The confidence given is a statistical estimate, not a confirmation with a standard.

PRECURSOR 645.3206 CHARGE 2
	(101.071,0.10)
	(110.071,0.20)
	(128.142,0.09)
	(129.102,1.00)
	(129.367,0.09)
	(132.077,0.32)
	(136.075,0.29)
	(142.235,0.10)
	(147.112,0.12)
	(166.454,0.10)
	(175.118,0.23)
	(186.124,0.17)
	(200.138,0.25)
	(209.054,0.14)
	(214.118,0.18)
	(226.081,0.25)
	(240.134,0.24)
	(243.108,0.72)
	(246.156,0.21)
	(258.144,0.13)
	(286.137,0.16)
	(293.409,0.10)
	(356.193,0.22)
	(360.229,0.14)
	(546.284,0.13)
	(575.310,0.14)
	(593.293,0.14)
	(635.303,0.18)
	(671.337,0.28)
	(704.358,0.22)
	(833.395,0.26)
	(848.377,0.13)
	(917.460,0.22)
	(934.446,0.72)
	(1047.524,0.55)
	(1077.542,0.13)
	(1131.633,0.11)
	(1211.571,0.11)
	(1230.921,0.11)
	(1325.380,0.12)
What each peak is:
101.071: imm. Q
175.118: y1
226.081: b2-NH3
243.108: b2
356.193: b3
575.310: y5
704.358: y6
833.395: y7
934.446: y8
1047.524: y9
Likeliest peptide: NQLTEEEALSR
Confidence: 99%
Elemental formula: C52H88N16O22 | Calculated mass: 1288.6259 Da | Mass error: +0.6 ppm | Backbone bonds with an ion: 6 of 10 | Organism: Bacillus atrophaeus

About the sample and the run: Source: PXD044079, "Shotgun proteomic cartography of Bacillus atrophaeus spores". The sample analysed here came from Bacillus atrophaeus ATCC 9372. Sample conditions: strain: ATCC 9372; material: spores; extract: SDS-PAGE single band, trypsin digest. Digestion: trypsin. What were the spectra measured on? Q Exactive HF.